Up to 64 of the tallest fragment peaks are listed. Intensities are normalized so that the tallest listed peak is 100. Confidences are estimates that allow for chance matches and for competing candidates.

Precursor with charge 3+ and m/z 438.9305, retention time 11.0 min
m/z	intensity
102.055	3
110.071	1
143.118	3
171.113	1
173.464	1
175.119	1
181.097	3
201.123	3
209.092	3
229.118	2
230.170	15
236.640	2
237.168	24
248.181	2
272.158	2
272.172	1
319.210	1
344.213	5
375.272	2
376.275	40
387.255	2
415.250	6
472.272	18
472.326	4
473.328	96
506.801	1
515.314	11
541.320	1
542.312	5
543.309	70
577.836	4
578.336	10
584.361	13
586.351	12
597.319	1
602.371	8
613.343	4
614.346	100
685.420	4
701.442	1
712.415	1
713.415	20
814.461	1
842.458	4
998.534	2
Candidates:
- [TMT6plex]-NAGAAVEPK[TMT6plex] (0.99)
Modified residues: a TMT 6/10/11-plex tag on the N-terminus and a TMT 6/10/11-plex tag on K9
Elemental formula: C52[13C]8H101N13[15N]2O17
Calculated monoisotopic mass: 1313.7709 Da
Precursor mass error: -0.9 ppm
Share of listed intensity explained: 90%
Bonds covered: 8 of 8
Matched peaks: 102.06 [imm E] | 143.12 [int(AV-CO)] | 171.11 [int(AV)] | 201.12 [int(VE-CO)] | 229.12 [int(VE)] | 230.17 [tag ion] | 237.17 [y_2 2+] | 344.21 [b_1] | 376.28 [y_1] | 387.26 [a_2] | 415.25 [b_2] | 472.27 [b_3] | 473.33 [y_2] | 515.31 [a_4] | 543.31 [b_4] | 584.36 [y_3-H2O] | 586.35 [a_5] | 597.32 [b_5-NH3] | 602.37 [y_3] | 614.35 [b_5] | 685.42 [a_6] | 701.44 [y_4] | 713.42 [b_6] | 814.46 [a_7] | 842.46 [b_7]

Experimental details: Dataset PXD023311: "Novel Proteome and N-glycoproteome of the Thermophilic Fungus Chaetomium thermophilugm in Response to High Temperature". Taxon: Thermochaetoides thermophila. Sample conditions: strain: CGMCC 3.17990; material: mycelium; medium: CCM medium; time: 3 days growth; temperature: 30, 50 and 55 °C mixed in one TMT set; fraction: 15. For digestion, trypsin was used. Spectra from Q Exactive Plus, fragmentation method HCD.